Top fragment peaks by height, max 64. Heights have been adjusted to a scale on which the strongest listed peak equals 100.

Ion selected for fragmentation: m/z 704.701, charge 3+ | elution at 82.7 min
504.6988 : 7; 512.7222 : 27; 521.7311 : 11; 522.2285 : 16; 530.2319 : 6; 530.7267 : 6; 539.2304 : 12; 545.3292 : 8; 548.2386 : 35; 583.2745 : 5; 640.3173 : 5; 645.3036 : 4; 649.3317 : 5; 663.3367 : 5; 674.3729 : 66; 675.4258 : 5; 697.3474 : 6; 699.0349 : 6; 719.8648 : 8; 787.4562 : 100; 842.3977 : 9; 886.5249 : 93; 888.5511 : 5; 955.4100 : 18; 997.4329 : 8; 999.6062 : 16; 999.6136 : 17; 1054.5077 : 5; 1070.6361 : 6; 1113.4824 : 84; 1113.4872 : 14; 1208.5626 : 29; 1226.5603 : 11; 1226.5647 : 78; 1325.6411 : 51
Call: DGSTIHDTQSALVLEDLIGK
Chance of being right: 0.90
Modified residues: none | Intensity explained: 80% | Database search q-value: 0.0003 | Residues the ladder does not order: D1-Q9, D16-K20
Matched peaks: 512.72 b10-H2O^2+, 521.73 b10^2+, 545.33 y5, 548.24 b11-H2O^2+, 674.37 y6, 719.86 b14^2+, 787.46 y7, 886.52 y8, 955.41 b9, 999.61 y9, 1070.64 y10, 1113.48 b11, 1208.56 b12-H2O, 1226.56 b12, 1325.64 b13

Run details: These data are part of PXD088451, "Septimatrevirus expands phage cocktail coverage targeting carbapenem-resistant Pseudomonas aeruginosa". Digest: trypsin. Note that the instrument was timsTOF HT.